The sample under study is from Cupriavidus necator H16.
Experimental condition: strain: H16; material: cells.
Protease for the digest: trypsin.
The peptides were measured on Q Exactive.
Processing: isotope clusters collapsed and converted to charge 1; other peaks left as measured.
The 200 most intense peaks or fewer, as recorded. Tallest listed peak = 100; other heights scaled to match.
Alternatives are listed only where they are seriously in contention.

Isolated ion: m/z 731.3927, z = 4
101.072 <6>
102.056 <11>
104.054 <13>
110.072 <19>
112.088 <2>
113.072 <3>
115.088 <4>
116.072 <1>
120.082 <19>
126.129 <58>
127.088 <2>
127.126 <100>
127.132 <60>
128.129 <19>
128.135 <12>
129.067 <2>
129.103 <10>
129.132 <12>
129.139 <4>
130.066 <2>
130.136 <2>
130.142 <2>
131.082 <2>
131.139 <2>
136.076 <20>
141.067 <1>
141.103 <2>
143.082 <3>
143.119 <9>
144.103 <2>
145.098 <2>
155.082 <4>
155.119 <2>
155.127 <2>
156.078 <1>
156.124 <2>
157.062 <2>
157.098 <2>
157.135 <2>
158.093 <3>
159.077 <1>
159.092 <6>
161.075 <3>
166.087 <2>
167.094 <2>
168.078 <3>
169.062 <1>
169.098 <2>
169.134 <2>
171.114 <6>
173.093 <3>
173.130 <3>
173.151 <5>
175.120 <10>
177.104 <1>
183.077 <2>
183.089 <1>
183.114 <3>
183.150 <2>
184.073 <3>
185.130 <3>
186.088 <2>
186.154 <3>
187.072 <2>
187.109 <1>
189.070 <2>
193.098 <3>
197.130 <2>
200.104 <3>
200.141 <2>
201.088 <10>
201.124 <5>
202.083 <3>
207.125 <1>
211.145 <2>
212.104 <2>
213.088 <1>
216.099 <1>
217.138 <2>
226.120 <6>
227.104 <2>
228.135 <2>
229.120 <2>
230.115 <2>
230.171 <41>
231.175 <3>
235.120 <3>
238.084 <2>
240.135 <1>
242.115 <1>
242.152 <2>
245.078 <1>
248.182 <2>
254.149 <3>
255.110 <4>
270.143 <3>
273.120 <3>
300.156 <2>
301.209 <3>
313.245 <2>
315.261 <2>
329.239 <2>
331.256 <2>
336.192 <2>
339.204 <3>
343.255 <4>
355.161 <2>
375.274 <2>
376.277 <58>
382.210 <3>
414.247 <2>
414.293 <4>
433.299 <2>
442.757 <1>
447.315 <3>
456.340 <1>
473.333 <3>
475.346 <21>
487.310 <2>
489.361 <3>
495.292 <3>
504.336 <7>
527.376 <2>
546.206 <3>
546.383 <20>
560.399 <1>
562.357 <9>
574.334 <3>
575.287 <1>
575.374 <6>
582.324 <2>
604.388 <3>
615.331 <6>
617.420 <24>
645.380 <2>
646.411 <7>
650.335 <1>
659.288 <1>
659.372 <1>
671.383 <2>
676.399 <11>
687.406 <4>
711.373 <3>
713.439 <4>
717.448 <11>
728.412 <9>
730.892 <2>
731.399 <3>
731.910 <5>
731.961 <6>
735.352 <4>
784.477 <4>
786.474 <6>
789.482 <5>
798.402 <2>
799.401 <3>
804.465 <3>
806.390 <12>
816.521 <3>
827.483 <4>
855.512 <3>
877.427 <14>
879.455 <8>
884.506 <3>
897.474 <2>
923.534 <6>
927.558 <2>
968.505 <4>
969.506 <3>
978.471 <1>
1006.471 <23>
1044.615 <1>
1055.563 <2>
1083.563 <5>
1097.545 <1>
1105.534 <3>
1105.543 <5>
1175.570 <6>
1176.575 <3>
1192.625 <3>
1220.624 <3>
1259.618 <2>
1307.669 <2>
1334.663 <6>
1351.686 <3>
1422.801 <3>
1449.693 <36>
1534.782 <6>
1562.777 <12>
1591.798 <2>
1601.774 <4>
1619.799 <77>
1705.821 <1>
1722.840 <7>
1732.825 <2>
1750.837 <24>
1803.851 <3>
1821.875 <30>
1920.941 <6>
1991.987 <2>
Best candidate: [TMT6plex]-AIWSVHC[Carbamidomethyl]HNDLGMAVANSLAAVK[TMT6plex] - almost certain
Modified residues: a TMT 6/10/11-plex tag on the N-terminus, carbamidomethylation on C7 and a TMT 6/10/11-plex tag on K23
Theoretical neutral mass: 2921.5410 Da
Error: +0.2 ppm
Matched intensity: 62%
Cleavages seen: 19 of 22
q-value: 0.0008
Protein match: 2-isopropylmalate synthase (leuA, Q0KCT8)
Precursor neutral mass: 2921.542 Da
Order not fixed by the main ion series: W3-S4, N17-L19
Fragment assignments: 376.277: y1, 475.346: y2, 546.383: y3, 617.420: y4, 301.209: b1, 414.293: b2, 687.406: b4, 786.474: b5, 923.534: b6, 1083.563: b7, 1220.624: b8, 1334.663: b9, 1449.693: b10, 1562.777: b11, 1619.799: b12, 1750.837: b13, 1821.875: b14, 1920.941: b15, 1991.987: b16, 1732.825: b13-H2O, 1055.563: a7, 1192.625: a8, 1534.782: a11, 1591.798: a12, 1722.840: a13, 731.399: precursor(4+), 115.088: AA-CO internal, 143.082: AA internal, 143.119: LG-CO internal, 157.135: LA-CO internal, 158.093: AN-CO internal, 161.075: GM-CO internal, 169.098: SV-H2O internal, 171.114: LG internal, 173.130: SL-CO internal, 183.114: SL-H2O internal, 184.073: NS-H2O internal, 185.130: LA internal, 186.088: AN internal, 187.109: SV internal, 189.070: GM internal, 201.124: SL internal, 202.083: NS internal, 229.120: DL internal, 242.152: AVA internal, 255.110: ANS-H2O internal, 273.120: ANS internal, 104.054: immonium M, 110.072: immonium H, 159.092: immonium W, 230.171: intact tag, 126.129: reporter, 127.126: reporter, 127.132: reporter, 128.129: reporter, 128.135: reporter, 129.132: reporter, 129.139: reporter, 130.136: reporter, 130.142: reporter, 131.139: reporter, 231.175: intact tag isotope